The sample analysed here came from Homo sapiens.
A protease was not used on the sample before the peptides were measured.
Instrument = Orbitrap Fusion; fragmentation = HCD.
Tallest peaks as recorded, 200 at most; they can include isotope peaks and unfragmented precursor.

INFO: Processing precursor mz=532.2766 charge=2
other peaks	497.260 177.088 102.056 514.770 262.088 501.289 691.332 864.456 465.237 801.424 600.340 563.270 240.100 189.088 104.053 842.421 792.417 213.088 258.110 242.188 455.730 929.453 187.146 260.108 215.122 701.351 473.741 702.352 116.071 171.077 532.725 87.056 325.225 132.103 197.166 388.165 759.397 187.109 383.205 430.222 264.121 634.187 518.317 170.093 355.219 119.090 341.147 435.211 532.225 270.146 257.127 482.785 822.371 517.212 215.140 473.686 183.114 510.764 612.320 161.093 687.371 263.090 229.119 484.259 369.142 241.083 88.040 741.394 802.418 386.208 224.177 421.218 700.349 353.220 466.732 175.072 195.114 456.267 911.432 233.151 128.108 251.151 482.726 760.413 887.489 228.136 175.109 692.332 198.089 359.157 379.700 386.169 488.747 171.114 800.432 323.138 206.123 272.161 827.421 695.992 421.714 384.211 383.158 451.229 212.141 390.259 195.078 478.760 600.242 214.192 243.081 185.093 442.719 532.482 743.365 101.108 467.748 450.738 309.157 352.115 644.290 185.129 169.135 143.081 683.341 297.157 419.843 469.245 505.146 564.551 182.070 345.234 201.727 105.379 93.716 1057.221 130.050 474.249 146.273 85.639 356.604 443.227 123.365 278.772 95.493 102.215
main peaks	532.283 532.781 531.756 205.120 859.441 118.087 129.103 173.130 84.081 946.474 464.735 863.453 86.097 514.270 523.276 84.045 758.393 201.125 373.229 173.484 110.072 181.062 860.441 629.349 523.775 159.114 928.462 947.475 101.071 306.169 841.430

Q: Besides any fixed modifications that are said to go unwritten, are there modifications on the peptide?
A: Nope.

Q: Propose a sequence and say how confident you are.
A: KIMQQETSV [99%]

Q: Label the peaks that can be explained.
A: 532.28 (precursor^2), 532.78 (precursor^2 M+1), 205.12 (y2), 859.44 (b7), 118.09 (y1), 84.08 (immonium K-17), 946.47 (b8), 464.74 (b8-18^2), 86.10 (immonium L/I), 523.28 (precursor-18^2), 84.05 (immonium E-18), 758.39 (b6), 373.23 (b3), 860.44 (b7 M+1), 629.35 (b5), 523.78 (precursor-18^2 M+1), 928.46 (b8-18), 947.48 (b8 M+1), 101.07 (immonium Q), 306.17 (y3), 841.43 (b7-18), 102.06 (immonium E), 501.29 (b4), 691.33 (y6), 465.24 (b8-18^2 M+1), 563.27 (y5), 240.10 (int QE-18), 189.09 (int TS), 104.05 (immonium M), 842.42 (b7-17), 258.11 (int QE), 242.19 (b2), 929.45 (b8-17), 260.11 (int MQ), 473.74 (b8^2), 171.08 (int TS-18), 388.17 (int MQQ), 759.40 (b6 M+1), 187.11 (y2-18), 430.22 (b7^2), 355.22 (b3-18), 119.09 (y1 M+1), 341.15 (int QET-18), 435.21 (y4), 257.13 (int QQ), 822.37 (y7), 517.21 (int MQQE), 612.32 (b5-17), 161.09 (int TS-28), 484.26 (b4-17), 224.18 (b2-18), 421.22 (b7-18^2), 251.15 (b4^2), 692.33 (y6 M+1), 359.16 (int QET), 379.70 (b6^2), 386.17 (int QQE), 206.12 (y2 M+1), 421.71 (b7-17^2), 214.19 (a2), 101.11 (a1), 345.23 (a3)